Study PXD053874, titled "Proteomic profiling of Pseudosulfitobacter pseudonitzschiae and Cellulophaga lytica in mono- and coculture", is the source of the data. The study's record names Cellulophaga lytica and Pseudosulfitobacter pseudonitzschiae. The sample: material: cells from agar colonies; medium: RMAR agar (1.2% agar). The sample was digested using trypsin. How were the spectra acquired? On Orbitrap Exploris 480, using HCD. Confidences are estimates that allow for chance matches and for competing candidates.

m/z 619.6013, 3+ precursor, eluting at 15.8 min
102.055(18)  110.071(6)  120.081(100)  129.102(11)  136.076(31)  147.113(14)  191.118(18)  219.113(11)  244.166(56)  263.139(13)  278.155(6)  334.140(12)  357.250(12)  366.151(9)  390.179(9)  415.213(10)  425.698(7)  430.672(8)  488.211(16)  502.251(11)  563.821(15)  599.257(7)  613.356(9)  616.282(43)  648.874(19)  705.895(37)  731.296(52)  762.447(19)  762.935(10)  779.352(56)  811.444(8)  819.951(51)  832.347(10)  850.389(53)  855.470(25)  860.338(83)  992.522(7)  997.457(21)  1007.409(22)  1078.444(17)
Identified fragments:
120.081	immonium F
860.338	b7
779.352	y6
850.389	y7
731.296	b6
616.282	y5
136.076	immonium Y
1007.409	b8
997.457	y8
102.055	immonium E
191.118	int FA-CO
1078.444	b9
488.211	b4
147.113	y1
129.102	y1-H2O
219.113	int FA
832.347	a7
415.213	y3
390.179	y6++
366.151	b6++
430.672	b7++
425.698	y7++
599.257	y5-NH3
110.071	immonium H
278.155	y2
Candidate: SREDQDEFAYNSHMK
Confidence in the match: confident
Chemical formula: C77H113N23O29S
Calculated monoisotopic mass: 1855.7795 Da
Share of listed intensity explained: 68%
Bonds covered: 9 of 14
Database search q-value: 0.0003
Protein match: Acetyl-CoA acetyltransferase (Celly_2544, F0RIL7)
Position in protein: 163-177
Protein's organism: Cellulophaga lytica
Neutral mass: 1855.782 Da